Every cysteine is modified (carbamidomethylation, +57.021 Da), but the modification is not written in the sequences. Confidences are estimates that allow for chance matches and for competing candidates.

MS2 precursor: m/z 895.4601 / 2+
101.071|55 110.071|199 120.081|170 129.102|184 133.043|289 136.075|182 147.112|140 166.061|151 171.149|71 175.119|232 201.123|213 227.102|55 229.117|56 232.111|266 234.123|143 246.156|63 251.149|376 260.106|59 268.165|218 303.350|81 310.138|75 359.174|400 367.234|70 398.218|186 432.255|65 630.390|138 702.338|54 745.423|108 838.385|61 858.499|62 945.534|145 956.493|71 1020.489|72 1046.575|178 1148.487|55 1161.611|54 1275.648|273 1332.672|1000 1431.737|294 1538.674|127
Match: VVCVGGGDTSIDVVSVAR
Posterior probability: 98%
Molecular formula: C74H128N22O27S
Calculated mass: 1788.9040 Da
Precursor mass error: +0.9 ppm
Explained intensity: 59%
Observed mass: 1788.906 Da
Annotation:
101.071|55[none] 110.071|199[none] 120.081|170[none] 129.102|184[none] 133.043|289[Imm-C(cam)] 136.075|182[none] 147.112|140[none] 166.061|151[none] 171.149|71[a2] 175.119|232[y1] 201.123|213[internal SI] 227.102|55[none] 229.117|56[internal ID] 232.111|266[internal VC-CO] 234.123|143[none] 246.156|63[y2] 251.149|376[none] 260.106|59[internal VC] 268.165|218[none] 303.350|81[none] 310.138|75[none] 359.174|400[b3] 367.234|70[none] 398.218|186[none] 432.255|65[y4] 630.390|138[y6] 702.338|54[none] 745.423|108[y7] 838.385|61[none] 858.499|62[y8] 945.534|145[y9] 956.493|71[none] 1020.489|72[none] 1046.575|178[y10] 1148.487|55[none] 1161.611|54[y11] 1275.648|273[y13] 1332.672|1000[y14] 1431.737|294[y15] 1538.674|127[none]

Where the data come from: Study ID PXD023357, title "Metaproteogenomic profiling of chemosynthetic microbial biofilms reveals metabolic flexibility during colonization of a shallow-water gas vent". Experimental condition: organism: microbial mat metagenome (Epsilon- and Gammaproteobacteria); material: filamentous microbial biofilm; setting: shallow-water marine gas vent, about 3 m depth; extract: total protein, Laemmli buffer and urea, in-gel trypsin digest; method: label-free nanoLC-MS/MS, C18, Q Exactive HF, data-dependent acquisition. For digestion, trypsin was used.